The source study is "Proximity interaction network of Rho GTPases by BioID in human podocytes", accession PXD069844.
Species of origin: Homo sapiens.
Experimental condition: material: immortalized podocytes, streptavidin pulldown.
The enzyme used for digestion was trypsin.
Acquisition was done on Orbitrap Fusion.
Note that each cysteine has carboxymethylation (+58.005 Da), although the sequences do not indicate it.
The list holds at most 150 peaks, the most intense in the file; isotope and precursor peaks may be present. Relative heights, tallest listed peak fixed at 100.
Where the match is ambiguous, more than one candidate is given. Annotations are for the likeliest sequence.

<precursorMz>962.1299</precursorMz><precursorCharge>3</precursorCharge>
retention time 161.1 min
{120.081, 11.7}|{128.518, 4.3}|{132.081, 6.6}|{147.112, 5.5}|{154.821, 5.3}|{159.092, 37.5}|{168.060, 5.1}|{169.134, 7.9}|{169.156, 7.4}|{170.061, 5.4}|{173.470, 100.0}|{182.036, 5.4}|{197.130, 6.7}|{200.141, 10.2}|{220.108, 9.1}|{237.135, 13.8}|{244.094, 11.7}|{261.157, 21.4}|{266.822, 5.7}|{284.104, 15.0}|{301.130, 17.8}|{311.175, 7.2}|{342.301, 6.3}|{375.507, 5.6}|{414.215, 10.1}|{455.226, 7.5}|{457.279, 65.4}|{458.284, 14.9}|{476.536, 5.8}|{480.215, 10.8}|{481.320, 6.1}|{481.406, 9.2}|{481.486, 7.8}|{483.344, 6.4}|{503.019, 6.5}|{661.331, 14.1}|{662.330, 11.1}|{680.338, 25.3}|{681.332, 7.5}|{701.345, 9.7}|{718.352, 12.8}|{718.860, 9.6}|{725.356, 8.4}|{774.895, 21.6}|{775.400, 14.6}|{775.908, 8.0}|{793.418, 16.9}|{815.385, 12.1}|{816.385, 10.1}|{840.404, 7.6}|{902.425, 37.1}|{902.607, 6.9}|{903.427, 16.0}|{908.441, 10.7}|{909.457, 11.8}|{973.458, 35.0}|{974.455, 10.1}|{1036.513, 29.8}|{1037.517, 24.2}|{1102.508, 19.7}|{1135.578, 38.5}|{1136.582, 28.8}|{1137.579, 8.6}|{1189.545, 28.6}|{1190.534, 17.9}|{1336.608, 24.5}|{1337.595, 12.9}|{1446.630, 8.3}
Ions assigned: 457.279 [y(4)+] | 1135.578 [b(10)+] | 159.092 [Imm-W] | 902.425 [y(8)+] | 973.458 [y(9)+] | 1036.513 [b(9)+] | 1136.582 [b(10)+ iso1] | 1189.545 [y(11)+] | 680.338 [b(6)+] | 1336.608 [y(12)+] | 1037.517 [b(9)+ iso1] | 774.895 [b(13)++] | 261.157 [y(2)+] | 1102.508 [y(10)+] | 301.130 [int(WN)] | 793.418 [b(7)+] | 903.427 [y(8)+ iso1] | 458.284 [y(4)+ iso1] | 775.400 [b(13)++ iso1] | 661.331 [b(11)++] | 237.135 [b(2)+] | 718.352 [b(12)++] | 815.385 [y(7)+] | 120.081 [Imm-F] | 244.094 [int(NE)] | 480.215 [b(4)+] | 908.441 [b(8)+] | 974.455 [y(9)+ iso1] | 414.215 [int(QVW)] | 816.385 [y(7)+ iso1] | 701.345 [y(6)+] | 718.860 [b(12)++ iso1] | 1137.579 [b(10)+ iso2] | 725.356 [y(13)++] | 775.908 [b(13)++ iso2] | 169.134 [int(PV-CO)] | 311.175 [int(PVN)] | 197.130 [int(PV)] | 147.112 [y(1)+]
Potential peptides:
* VHNESILDQVWNIFSEASNS(+27.99)EPVNK (85%)
* none of these (15%)
Chemical formula: C126H190N34O44
Monoisotopic mass: 2883.3675 Da
Mass error: +0.1 ppm
Share of listed intensity explained: 69%
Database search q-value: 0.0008
Protein: Cell growth-regulating nucleolar protein (LYAR, Q9NX58)
Protein's organism: Homo sapiens
Precursor neutral mass: 2883.368 Da